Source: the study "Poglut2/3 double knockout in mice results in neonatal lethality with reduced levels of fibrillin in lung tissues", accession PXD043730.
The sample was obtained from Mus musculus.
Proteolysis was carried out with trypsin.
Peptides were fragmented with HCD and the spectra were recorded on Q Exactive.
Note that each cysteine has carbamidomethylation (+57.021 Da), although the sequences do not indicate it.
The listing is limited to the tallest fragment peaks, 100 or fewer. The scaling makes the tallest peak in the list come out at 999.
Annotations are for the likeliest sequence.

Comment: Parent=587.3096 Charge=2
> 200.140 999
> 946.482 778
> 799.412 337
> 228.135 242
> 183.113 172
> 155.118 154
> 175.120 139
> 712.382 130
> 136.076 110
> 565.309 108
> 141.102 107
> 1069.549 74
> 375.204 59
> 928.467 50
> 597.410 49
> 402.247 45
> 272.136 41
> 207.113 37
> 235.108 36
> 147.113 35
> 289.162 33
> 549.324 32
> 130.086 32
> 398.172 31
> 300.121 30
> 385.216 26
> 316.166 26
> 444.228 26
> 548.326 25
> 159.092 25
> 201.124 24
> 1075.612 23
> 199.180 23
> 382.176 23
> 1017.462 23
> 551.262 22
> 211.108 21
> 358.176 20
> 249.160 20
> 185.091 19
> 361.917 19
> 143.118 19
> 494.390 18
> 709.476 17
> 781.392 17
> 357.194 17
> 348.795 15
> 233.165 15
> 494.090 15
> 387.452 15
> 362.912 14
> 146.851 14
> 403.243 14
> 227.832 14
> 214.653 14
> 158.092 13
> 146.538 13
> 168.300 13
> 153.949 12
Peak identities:
136.076  immonium Y
158.092  y1-NH3+
175.120  y1+
200.140  a2+
207.113  FS-CO internal
211.108  b2-NH3+
228.135  b2+
235.108  FS internal
272.136  y2-NH3+
289.162  y2+
357.194  b3-H2O+
358.176  b3-NH3+
375.204  b3+
382.176  FSF internal
385.216  y3-NH3+
398.172  SFY internal
402.247  y3+
444.228  b4-H2O+
565.309  y4+
712.382  y5+
799.412  y6+
928.467  y7-H2O+
946.482  y7+
Best match: NIFSFYLNR
Confidence in the match: high, 99%
Calculated mass: 1172.5978 Da | Share of listed intensity explained: 74% | Cleavages seen: 7 of 8 | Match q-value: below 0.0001